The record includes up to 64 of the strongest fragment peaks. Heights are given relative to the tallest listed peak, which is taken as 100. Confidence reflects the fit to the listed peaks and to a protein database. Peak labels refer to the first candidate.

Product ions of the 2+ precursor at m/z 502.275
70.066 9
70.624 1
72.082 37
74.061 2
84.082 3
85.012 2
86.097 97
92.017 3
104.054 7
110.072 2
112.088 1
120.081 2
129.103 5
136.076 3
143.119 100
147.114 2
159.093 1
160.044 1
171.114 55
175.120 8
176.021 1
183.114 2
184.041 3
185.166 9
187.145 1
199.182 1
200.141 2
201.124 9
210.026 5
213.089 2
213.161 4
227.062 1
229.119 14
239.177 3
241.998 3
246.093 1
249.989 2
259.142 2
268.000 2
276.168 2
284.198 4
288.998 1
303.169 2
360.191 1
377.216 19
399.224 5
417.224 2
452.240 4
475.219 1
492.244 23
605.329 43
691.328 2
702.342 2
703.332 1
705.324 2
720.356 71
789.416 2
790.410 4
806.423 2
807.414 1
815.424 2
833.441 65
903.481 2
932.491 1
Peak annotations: y1 at 175.120, y2 at 276.168, y3 at 377.216, y4 at 492.244, y5 at 605.329, y5^2 at 303.169, y6 at 720.356, y7 at 833.441, y7^2 at 417.224, b2 at 171.114, b3 at 284.198, b4 at 399.224, y2-NH3 at 259.142, y3-NH3 at 360.191, y4-NH3 at 475.219, y6-H2O at 702.342, y6-NH3 at 703.332, y7-H2O at 815.424, a2 at 143.119, internal VI-CO at 185.166, internal ID-CO at 201.124, internal VI at 213.161, internal ID at 229.119, Imm-V at 72.082, Imm-T at 74.061, Imm-L/I at 86.097, Imm-R-NH3 at 112.088
Top candidate: AVIDIDTTR 0.99
PTMs: none
Matched intensity: 86%
Backbone bonds with an ion: 7 of 8
Precursor neutral mass: 1002.535 Da
Order not fixed by the main ion series: A1-V2

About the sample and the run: Protease: trypsin. Data acquired on Q Exactive.